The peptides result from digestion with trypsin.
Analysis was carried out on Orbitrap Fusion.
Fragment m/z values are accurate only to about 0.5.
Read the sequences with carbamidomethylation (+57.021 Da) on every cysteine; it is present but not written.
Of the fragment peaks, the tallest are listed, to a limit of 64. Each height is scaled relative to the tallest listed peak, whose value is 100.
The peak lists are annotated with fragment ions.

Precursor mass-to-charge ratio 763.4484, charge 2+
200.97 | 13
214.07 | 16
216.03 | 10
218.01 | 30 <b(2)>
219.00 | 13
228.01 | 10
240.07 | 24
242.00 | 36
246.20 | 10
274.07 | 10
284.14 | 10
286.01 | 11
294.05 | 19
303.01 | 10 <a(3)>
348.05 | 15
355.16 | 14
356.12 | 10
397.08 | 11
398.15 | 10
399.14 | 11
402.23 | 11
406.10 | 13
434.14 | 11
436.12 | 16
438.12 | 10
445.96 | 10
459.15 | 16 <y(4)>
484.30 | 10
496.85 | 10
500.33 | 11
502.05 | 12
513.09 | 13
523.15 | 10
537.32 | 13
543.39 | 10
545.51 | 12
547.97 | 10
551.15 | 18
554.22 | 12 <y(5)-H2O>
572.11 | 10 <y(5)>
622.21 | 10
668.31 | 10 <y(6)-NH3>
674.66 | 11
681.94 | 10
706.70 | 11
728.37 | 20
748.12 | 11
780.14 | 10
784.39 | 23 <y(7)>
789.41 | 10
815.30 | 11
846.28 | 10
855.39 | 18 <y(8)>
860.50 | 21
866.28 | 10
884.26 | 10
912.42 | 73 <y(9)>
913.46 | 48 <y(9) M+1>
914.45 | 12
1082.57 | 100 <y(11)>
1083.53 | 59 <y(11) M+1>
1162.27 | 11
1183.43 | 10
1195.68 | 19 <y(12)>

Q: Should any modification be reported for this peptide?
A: No, there is none to report.

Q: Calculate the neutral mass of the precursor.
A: 1524.882 Da; that is (m/z − 1.00728) times 2.

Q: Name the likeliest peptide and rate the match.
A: {"GCLIGIGAVILNGLR": "99%"}

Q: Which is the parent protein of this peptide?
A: Transferase hexapeptide repeat (Tery_4486, Q10WA2), residues 94 to 108.